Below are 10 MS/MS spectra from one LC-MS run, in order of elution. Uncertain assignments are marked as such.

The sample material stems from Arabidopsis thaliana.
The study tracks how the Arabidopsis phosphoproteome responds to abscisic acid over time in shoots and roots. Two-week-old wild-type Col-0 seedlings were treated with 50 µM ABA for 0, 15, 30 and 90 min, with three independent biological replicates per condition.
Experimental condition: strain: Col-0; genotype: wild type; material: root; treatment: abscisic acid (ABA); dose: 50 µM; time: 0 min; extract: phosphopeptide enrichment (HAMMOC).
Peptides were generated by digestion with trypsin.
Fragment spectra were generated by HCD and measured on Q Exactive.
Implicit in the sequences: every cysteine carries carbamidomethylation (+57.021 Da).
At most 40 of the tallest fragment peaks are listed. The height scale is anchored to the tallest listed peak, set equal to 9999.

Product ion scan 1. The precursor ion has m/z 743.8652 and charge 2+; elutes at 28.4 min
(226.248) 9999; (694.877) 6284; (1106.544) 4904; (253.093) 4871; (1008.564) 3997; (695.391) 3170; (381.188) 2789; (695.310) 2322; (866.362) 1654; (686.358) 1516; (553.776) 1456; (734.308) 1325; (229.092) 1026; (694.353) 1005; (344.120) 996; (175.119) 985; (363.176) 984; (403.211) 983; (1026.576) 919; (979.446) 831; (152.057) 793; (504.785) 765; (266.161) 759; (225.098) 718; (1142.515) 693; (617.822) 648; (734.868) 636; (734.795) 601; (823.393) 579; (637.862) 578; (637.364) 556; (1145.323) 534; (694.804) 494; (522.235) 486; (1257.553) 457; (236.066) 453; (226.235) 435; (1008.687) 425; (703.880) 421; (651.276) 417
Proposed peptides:
* DHKPPTLKS[Phospho]PMR 0.75
* DHKPPT[Phospho]LKSPMR 0.10
Peak labels (top candidate):
175.119 y1
403.211 y3
1106.544 y9
553.776 y9++
617.822 y10++
686.358 y11++
253.093 b2
381.188 b3
1008.564 y9-H3PO4
504.785 y9-H3PO4++
637.364 y11-H3PO4++
363.176 b3-H2O
225.098 a2
694.877 p-H3PO4++
266.161 int. HK
637.862 y11-H3PO4++ iso1

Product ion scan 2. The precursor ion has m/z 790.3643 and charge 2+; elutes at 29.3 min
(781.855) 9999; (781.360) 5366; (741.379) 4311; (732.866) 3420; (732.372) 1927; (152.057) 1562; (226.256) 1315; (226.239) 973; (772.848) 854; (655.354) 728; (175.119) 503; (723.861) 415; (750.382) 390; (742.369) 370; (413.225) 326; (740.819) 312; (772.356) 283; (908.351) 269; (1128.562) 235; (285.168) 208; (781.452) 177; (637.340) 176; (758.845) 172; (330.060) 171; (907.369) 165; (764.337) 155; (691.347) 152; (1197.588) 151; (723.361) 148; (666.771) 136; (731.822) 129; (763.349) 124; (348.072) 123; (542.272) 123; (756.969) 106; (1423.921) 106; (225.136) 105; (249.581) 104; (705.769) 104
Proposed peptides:
* QRS[Phospho]GSTLDLETHR 0.90
PTMs: phosphorylation on S3 | Mass error: -0.7 ppm | Bond coverage: 6 of 12 | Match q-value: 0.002 | Order taken from the database: Q1-R2, G4-D8, T11-H12
Peak labels:
175.119 y1
413.225 y3
542.272 y4
655.354 y5
1128.562 y10
285.168 b2
637.340 y5-H2O
1197.588 y11-H3PO4
907.369 b8-H2O
908.351 b8-NH3
741.379 p-H3PO4++
781.360 p-H2O++
781.855 p-NH3++

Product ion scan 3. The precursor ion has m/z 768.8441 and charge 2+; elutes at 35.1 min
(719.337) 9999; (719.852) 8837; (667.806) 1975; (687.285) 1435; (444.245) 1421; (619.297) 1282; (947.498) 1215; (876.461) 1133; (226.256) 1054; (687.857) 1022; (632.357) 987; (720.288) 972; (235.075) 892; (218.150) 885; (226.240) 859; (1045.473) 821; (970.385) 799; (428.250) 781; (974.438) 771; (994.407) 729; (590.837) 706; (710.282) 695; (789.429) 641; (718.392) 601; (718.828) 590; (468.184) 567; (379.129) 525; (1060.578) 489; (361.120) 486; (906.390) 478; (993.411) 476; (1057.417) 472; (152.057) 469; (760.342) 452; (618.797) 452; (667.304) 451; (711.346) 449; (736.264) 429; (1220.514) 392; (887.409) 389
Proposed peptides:
* M[Oxidation]SGSLASAGSVS[Phospho]MKK 0.50
* M[Oxidation]SGSLASAGS[Phospho]VSMKK 0.40
Peak labels (top candidate):
887.409 y8
974.438 y9
1045.473 y10
235.075 b2
379.129 b4
718.392 y7-H3PO4
789.429 y8-H3PO4
876.461 y9-H3PO4
947.498 y10-H3PO4
1060.578 y11-H3PO4
361.120 b4-H2O
687.285 b14-NH3++
719.852 p-H3PO4++

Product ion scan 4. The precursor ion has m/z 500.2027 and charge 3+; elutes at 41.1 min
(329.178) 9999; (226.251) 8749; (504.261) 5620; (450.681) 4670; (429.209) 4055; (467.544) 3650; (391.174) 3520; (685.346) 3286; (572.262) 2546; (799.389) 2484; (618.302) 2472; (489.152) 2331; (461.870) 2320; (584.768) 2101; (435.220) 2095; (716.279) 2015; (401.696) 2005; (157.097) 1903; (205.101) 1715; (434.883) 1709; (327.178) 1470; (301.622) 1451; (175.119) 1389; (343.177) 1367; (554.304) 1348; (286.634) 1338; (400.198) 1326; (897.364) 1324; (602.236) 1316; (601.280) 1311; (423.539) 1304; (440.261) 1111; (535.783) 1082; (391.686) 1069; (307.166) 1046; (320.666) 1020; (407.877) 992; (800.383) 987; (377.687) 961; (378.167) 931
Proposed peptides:
* TMRNS[Phospho]LNIS[Phospho]M[Oxidation]R 0.95
PTMs: phosphorylation on S5, phosphorylation on S9 and oxidation on M10 | Mass error: -0.5 ppm | Bond coverage: 4 of 10 | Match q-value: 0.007 | Order taken from the database: T1-L6, S9-M10
Peak labels:
175.119 y1
489.152 y3
602.236 y4
301.622 y4++
716.279 y5
897.364 b7
391.174 y3-H3PO4
504.261 y4-H3PO4
618.302 y5-H3PO4
584.768 y9-H3PO4++
572.262 b5-H3PO4
286.634 b5-H3PO4++
685.346 b6-H3PO4
343.177 b6-H3PO4++
799.389 b7-H3PO4
400.198 b7-H3PO4++
205.101 a2
467.544 p-H3PO4+++

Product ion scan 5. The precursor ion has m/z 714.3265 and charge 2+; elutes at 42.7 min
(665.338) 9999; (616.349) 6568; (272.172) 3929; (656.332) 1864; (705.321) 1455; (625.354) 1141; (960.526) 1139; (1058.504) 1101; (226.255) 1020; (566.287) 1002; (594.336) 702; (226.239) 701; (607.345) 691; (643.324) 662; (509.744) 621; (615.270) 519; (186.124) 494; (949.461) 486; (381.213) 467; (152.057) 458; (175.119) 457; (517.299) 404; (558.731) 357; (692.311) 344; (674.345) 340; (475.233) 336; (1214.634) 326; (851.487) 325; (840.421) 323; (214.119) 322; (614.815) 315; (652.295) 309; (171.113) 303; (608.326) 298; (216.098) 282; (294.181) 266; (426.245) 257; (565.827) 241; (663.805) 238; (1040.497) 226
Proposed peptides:
* TPLS[Phospho]PTVRGS[Phospho]PR 0.99
PTMs: phosphorylation on S4 and phosphorylation on S10 | Mass error: +0.9 ppm | Bond coverage: 7 of 11 | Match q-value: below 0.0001 | Order taken from the database: P5-V7, R8-S10
Peak labels:
175.119 y1
272.172 y2
652.295 y5
949.461 y8
475.233 y8++
558.731 y9++
615.270 y10++
663.805 y11++
851.487 y8-H3PO4
426.245 y8-H3PO4++
509.744 y9-H3PO4++
566.287 y10-H3PO4++
614.815 y11-H3PO4++
294.181 b3-H2O
381.213 b4-H3PO4
1058.504 b10-H3PO4
171.113 a2
665.338 p-H3PO4++
705.321 p-H2O++

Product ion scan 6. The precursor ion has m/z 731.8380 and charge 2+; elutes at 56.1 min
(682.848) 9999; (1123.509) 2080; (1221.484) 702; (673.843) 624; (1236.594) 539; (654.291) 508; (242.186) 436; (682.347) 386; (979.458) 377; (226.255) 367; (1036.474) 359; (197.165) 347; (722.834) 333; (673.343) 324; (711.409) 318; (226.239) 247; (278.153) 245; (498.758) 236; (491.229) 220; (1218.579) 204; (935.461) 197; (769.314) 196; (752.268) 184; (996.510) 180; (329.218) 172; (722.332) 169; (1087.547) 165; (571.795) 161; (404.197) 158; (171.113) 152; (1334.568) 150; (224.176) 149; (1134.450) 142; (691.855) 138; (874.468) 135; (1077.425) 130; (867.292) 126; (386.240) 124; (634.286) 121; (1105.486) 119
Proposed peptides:
* KISGPLDYSGS[Phospho]MK 0.70
* KISGPLDYS[Phospho]GSMK 0.25
Peak labels (top candidate):
278.153 y2
752.268 y6
867.292 y7
1077.425 y9
1134.450 y10
1221.484 y11
1334.568 y12
242.186 b2
329.218 b3
386.240 b4
711.409 b7
874.468 b8
404.197 y4-H3PO4
491.229 y5-H3PO4
654.291 y6-H3PO4
769.314 y7-H3PO4
979.458 y9-H3PO4
1036.474 y10-H3PO4
1123.509 y11-H3PO4
1236.594 y12-H3PO4
224.176 b2-H2O
1087.547 b11-H3PO4
1218.579 b12-H3PO4
682.848 p-H3PO4++
722.834 p-H2O++

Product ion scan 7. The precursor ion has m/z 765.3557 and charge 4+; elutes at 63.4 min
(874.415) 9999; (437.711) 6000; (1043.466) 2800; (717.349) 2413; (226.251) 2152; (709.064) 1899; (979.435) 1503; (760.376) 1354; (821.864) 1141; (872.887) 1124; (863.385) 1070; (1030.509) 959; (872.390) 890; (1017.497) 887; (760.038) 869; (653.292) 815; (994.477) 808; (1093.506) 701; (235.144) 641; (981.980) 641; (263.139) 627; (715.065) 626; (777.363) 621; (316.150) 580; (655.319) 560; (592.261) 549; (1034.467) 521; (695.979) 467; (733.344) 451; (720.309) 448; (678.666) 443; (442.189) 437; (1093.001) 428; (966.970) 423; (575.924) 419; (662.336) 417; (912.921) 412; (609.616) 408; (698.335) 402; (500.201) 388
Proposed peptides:
* STDSTEKS[Phospho]PSKESVVTVDAGVPDESAVEK 0.45
* STDSTEKSPSKES[Phospho]VVTVDAGVPDESAVEK 0.15
* STDSTEKSPS[Phospho]KESVVTVDAGVPDESAVEK 0.10
* STDS[Phospho]TEKSPSKESVVTVDAGVPDESAVEK 0.10
* none of these 0.20
Peak labels (top candidate):
662.336 y6
777.363 y7
874.415 y8
437.711 y8++
1030.509 y10
821.864 b15++
872.390 b16++
979.435 b18++
653.292 b18+++
1043.466 b20++
695.979 b20+++
1093.001 b21++
863.385 b16-H2O++
912.921 b17-H2O++
994.477 b20-H3PO4++
1034.467 b20-H2O++
316.150 int. ESV
500.201 int. PDESA
872.887 b16++ iso1
1093.506 b21++ iso1

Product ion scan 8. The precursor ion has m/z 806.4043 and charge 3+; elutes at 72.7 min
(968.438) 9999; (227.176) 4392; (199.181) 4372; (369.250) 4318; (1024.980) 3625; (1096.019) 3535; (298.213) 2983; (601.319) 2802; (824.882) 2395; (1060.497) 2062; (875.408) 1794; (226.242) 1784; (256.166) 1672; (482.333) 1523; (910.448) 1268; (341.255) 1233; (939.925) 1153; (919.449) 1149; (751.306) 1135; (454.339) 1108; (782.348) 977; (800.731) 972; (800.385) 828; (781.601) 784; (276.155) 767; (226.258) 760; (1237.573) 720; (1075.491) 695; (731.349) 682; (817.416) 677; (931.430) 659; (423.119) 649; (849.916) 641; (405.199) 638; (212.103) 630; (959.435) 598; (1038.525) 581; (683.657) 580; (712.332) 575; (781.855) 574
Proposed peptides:
* LLAALGETPAAERPASST[Phospho]PVEEK 0.40
* LLAALGETPAAERPASS[Phospho]TPVEEK 0.30
* LLAALGETPAAERPAS[Phospho]STPVEEK 0.30
Peak labels (top candidate):
276.155 y2
405.199 y3
601.319 y5
824.882 y15++
875.408 y16++
939.925 y17++
968.438 y18++
1024.980 y19++
1060.497 y20++
1096.019 y21++
227.176 b2
298.213 b3
369.250 b4
482.333 b5
919.449 y18-H3PO4++
959.435 y18-H2O++
199.181 a2
341.255 a4
454.339 a5
800.731 p-NH3+++
256.166 int. LAA

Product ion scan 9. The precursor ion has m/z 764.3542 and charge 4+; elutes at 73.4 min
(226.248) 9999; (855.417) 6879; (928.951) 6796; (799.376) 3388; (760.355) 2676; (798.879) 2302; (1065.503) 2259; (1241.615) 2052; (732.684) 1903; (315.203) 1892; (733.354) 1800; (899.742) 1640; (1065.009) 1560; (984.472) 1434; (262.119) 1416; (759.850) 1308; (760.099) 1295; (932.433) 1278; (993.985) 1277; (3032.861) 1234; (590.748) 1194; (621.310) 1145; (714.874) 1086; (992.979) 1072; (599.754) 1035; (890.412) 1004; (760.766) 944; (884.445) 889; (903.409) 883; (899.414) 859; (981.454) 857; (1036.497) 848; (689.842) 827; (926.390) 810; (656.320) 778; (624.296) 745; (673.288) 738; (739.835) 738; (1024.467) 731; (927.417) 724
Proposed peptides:
* LSKS[Phospho]DDSLGSQFLMSHPQASTGQQEPAK 0.40
* LS[Phospho]KSDDSLGSQFLMSHPQASTGQQEPAK 0.35
* LSKSDDS[Phospho]LGSQFLMSHPQASTGQQEPAK 0.15
Peak labels (top candidate):
315.203 y3
1241.615 y12
621.310 y12++
689.842 y13++
733.354 y14++
798.879 y15++
855.417 y16++
928.951 y17++
992.979 y18++
1036.497 y19++
1065.009 y20++
926.390 b8
599.754 b11++
673.288 b12++
984.472 y18-NH3++
590.748 b11-H2O++
624.296 b12-H3PO4++
759.850 p-H2O++++
760.099 p-NH3++++
760.355 p-NH3++++ iso1
799.376 y15++ iso1
1065.503 y20++ iso1

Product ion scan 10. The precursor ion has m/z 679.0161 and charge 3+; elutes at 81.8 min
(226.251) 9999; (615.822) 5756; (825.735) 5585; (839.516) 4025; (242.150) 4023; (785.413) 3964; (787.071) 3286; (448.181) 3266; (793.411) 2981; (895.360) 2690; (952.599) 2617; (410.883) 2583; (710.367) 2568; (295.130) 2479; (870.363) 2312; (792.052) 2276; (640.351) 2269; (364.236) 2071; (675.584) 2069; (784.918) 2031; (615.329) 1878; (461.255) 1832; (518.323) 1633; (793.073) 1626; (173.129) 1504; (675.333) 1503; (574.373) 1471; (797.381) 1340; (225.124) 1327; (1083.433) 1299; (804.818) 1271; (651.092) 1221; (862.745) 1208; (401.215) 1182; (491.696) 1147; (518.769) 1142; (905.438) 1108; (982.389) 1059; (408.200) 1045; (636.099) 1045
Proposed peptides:
* LIHPLPPAITSPETS[Phospho]PER 0.80
* LIHPLPPAITSPET[Phospho]SPER 0.10
Peak labels (top candidate):
401.215 y3
895.360 y7
448.181 y7++
982.389 y8
491.696 y8++
1083.433 y9
364.236 b3
574.373 b5
839.516 b8
952.599 b9
797.381 y7-H3PO4
518.323 b10-H2O++